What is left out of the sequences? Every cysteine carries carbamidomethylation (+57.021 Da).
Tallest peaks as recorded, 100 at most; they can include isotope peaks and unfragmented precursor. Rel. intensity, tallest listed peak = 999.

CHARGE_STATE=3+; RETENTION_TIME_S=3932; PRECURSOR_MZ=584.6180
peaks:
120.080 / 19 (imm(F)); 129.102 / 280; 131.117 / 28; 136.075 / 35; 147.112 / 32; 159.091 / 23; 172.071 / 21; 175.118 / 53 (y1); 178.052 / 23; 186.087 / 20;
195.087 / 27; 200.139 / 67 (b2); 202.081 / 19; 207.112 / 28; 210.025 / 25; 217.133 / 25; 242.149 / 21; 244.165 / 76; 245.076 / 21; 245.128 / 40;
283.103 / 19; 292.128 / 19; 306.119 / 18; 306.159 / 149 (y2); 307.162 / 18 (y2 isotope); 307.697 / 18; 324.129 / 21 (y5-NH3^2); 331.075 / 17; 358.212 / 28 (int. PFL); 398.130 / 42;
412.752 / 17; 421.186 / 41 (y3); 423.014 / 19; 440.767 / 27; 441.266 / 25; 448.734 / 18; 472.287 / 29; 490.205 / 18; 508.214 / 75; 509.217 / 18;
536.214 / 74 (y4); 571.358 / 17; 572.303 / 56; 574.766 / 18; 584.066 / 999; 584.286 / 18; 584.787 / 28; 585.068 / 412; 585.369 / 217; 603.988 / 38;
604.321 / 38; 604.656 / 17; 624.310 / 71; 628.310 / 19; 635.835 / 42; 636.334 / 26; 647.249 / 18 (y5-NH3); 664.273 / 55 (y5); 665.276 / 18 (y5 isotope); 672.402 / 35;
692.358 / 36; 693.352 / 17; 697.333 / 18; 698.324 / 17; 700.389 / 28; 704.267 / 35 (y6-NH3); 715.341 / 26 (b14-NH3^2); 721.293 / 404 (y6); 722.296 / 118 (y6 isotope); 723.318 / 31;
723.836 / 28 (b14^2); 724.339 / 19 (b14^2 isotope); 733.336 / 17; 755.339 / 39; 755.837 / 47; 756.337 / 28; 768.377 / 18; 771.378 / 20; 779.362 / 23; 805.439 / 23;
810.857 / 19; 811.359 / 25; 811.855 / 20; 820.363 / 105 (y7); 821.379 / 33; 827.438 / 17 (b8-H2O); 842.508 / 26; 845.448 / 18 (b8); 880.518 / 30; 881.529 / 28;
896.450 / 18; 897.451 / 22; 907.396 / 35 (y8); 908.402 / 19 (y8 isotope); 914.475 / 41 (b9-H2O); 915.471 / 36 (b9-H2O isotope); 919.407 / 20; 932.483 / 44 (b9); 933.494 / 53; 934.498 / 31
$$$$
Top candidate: AKPFLSNSSVGQDDMR - very strong
Elemental formula: C73H118N22O26S
Calculated mass: 1750.8308 Da
Matched intensity: 28%
Backbone bonds with an ion: 9 of 15
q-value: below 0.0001
From protein: SH3 and PX domain-containing protein 2B (Sh3pxd2b, A2AAY5)
Protein positions: 803-818
Residues whose order the peaks leave open: A1-K2, P3-S8

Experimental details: Origin (species): Mus musculus. The study asks why tumor-associated macrophages cross-present antigens poorly, linking this to hyperactive lysosomal cysteine protease activity, and tests a lysosome-targeted DNA nanodevice (E64-DNA) that inhibits these proteases in mouse tumor models. Proteomics compared whole-cell lysates of M1 and M2 bone marrow-derived macrophages and sorted M1-like and M2-like tumor-associated macrophages. Cells lysed in 4% sodium deoxycholate, reduced with DTT, alkylated with iodoacetamide, trypsin digested overnight, SDC removed by TFA precipitation, desalted on Oasis HLB µElution plate; LC-MS/MS on Orbitrap Fusion Lumos. The peptides come from proteins digested with trypsin. For these measurements the instrument was Orbitrap Fusion Lumos and fragmentation was done by HCD.